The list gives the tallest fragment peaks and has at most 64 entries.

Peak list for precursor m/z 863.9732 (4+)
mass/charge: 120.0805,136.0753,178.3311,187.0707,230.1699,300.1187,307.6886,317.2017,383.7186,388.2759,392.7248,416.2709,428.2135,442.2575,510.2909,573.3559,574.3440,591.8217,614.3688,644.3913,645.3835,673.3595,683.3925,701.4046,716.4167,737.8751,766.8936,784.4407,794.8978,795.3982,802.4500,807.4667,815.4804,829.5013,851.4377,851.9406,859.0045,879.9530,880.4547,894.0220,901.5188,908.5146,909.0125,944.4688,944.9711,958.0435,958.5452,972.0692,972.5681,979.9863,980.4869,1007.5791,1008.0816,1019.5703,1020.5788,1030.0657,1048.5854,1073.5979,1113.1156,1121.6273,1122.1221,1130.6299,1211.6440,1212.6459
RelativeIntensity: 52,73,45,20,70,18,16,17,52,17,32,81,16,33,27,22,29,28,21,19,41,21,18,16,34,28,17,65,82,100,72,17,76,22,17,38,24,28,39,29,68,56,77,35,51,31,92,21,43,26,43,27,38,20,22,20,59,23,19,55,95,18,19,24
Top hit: (tmt)-SVPTSTVFYPSDGVATEK(tmt)AVELAAN(-nh3)TK(tmt)
Probability: 70%
Peak labels:
120.0805 → immonium F
136.0753 → immonium Y
230.1699 → cleaved tag
300.1187 → int(PSD)
317.2017 → b1
388.2759 → a2
416.2709 → b2
574.3440 → y3
614.3688 → b4
645.3835 → y4
683.3925 → b5-H2O
701.4046 → b5
716.4167 → y5
784.4407 → b6-H2O
802.4500 → b6
829.5013 → y6
894.0220 → y13++
901.5188 → b7
958.5452 → y7
972.0692 → y15++
972.5681 → y15++ isotope
1020.5788 → y16-H2O++
1048.5854 → b8
1113.1156 → y18-NH3++
1121.6273 → y18++
1122.1221 → y18++ isotope
1211.6440 → b9
1212.6459 → b9 isotope

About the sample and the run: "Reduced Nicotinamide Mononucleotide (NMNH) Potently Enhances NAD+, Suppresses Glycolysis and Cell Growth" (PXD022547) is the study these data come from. The sample material stems from Homo sapiens. Recorded for this sample: material: cultured cells. Cleaved with trypsin. Instrument and fragmentation method: Orbitrap Fusion Lumos, HCD.